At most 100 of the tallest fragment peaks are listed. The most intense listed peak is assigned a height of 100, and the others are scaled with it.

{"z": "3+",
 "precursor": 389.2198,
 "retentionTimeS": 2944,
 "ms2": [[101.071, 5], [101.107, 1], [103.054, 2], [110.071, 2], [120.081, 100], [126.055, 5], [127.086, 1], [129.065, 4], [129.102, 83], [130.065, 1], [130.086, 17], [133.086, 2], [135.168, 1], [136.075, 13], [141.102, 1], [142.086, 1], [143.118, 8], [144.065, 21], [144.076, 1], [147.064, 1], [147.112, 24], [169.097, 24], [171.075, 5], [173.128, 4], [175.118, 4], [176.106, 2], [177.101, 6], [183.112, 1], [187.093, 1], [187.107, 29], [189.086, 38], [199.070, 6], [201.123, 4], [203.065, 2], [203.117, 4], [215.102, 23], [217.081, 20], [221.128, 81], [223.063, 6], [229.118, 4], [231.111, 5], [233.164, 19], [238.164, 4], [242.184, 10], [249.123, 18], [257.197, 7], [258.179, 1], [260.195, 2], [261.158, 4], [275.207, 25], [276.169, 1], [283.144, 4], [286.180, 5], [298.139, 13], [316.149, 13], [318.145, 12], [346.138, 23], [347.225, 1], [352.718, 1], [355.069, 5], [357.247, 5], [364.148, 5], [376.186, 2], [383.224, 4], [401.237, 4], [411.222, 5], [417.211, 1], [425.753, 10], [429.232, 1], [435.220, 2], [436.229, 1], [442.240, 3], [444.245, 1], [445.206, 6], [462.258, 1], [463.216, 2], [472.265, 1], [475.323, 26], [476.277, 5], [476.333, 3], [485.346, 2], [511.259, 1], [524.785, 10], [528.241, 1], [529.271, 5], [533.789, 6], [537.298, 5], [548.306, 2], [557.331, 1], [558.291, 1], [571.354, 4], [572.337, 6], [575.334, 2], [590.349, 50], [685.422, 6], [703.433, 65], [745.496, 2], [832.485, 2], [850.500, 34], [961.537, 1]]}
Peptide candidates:
  VDTFLDSLKK (confidence 99%)
Molecular formula: C53H88N12O17; Theoretical neutral mass: 1164.6390 Da; Mass error: -1.3 ppm; Intensity explained: 80%; Bond coverage: 8 of 9; From protein: Dynein axonemal heavy chain 17 (DNAH17, Q9UFH2); Residues: 3194-3203; Neutral mass: 1164.638 Da
Assignments: {"imm K": 101.107, "imm F": 120.081, "y1-H2O": 129.102, "y1-NH3": 130.086, "y1": 147.112, "SL-CO internal": 173.128, "SL-H2O internal": 183.112, "a2": 187.107, "DT-CO internal": 189.086, "DT-H2O internal": 199.070, "SL internal": 201.123, "DS internal": 203.065, "b2": 215.102, "DT internal": 217.081, "TF-CO internal": 221.128, "LD internal": 229.118, "TF-H2O internal": 231.111, "FL-CO internal": 233.164, "y4 2+": 238.164, "LK internal": 242.184, "TF internal": 249.123, "y2-H2O": 257.197, "y2-NH3": 258.179, "FL internal": 261.158, "y2": 275.207, "b3-H2O": 298.139, "b3": 316.149, "DTF-H2O internal": 346.138, "DTF internal": 364.148, "FLD internal": 376.186, "y7 2+": 425.753, "LDSL internal": 429.232, "a4": 435.220, "DSLK internal": 444.245, "b4-H2O": 445.206, "b4": 463.216, "y4": 475.323, "y8 2+": 476.277, "y9-H2O 2+": 524.785, "y9 2+": 533.789, "b5-H2O": 558.291, "y5-H2O": 572.337, "y5": 590.349, "y6-H2O": 685.422, "y6": 703.433, "y7-H2O": 832.485, "y7": 850.500}

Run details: Material from Homo sapiens was analysed. Sample details: material: ejaculated spermatozoa. The sample was digested using trypsin. Precursors were fragmented using HCD.